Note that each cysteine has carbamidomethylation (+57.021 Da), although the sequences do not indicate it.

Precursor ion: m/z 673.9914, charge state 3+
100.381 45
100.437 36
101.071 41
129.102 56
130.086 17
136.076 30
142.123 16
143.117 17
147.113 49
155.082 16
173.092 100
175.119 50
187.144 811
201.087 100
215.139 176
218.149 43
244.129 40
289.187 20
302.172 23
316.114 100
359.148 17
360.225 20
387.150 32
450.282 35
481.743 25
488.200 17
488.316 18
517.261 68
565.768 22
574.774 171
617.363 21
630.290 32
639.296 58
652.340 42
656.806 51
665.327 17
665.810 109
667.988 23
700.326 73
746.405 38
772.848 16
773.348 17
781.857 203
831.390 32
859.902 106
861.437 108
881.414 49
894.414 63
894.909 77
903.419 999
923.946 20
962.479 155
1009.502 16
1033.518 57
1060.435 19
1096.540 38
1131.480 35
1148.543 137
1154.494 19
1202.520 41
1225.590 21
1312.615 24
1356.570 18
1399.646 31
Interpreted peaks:
y1 +R	175.119
y3 +FK	450.282
y5 +SD	652.340
y7 +ND	881.414
y8 +K	1009.502
y9 +S	1096.540
y10 +E	1225.590
y11 +S	1312.615
y11^2+	656.806
y12 +S	1399.646
y12^2+	700.326
y13^2+ +Y	781.857
y14^2+ +V	831.390
y15^2+ +G	859.902
y16^2+ +S	903.419
b2 +TI	215.139
b3 +S	302.172
y13-18^2+	772.848
y13-17^2+	773.348
y16-18^2+	894.414
y16-17^2+	894.909
a2	187.144
p-18^3+	667.988
internal SGV	244.129
Imm-Y	136.076
Hits:
#1 TISGVYSSESKNDSDFKR (near certain, 99%)
Chemical formula: C85H134N24O33
Error: -1.1 ppm
Explained intensity: 61%
Bond coverage: 13 of 17

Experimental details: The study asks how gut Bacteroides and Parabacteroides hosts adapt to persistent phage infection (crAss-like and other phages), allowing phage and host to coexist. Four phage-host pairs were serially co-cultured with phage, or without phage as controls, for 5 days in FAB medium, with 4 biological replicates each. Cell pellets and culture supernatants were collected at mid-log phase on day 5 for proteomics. Protein digestion was performed with trypsin. The instrument was Orbitrap Exploris 480, and the fragmentation method was HCD.